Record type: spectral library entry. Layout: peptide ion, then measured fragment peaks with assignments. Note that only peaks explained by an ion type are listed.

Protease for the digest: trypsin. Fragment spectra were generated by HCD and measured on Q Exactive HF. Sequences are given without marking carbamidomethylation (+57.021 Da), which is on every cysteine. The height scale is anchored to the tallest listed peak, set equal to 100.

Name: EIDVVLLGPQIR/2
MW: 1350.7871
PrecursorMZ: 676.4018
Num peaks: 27
175.119 12 y1
187.108 4 internal-DV-CO
199.181 5 internal-LL-CO
213.159 5 internal-VL
215.103 3 internal-DV
215.139 24 a2
225.123 14 b2-H2O
227.176 3 internal-LL
243.134 12 b2
314.171 11 internal-DVV
328.188 3 internal-IDV
340.150 23 b3-H2O
358.161 26 b3
427.253 3 internal-IDVV
429.235 11 a4
439.217 20 b4-H2O
457.231 25 b4
513.316 31 y4
538.289 9 b5-H2O
556.298 16 b5
570.336 100 y5
669.387 10 b6
683.419 52 y6
796.502 57 y7
895.575 43 y8
994.645 5 y9
1109.667 15 y10
Reliability: very strong

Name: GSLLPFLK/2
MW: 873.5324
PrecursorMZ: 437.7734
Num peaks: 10
145.060 6 b2
147.113 10 y1
240.134 52 b3-H2O
245.128 26 internal-PF
258.144 20 b3
260.197 21 y2
358.212 29 internal-LPF
504.318 100 y4
617.406 51 y5
730.490 10 y6
Reliability: very strong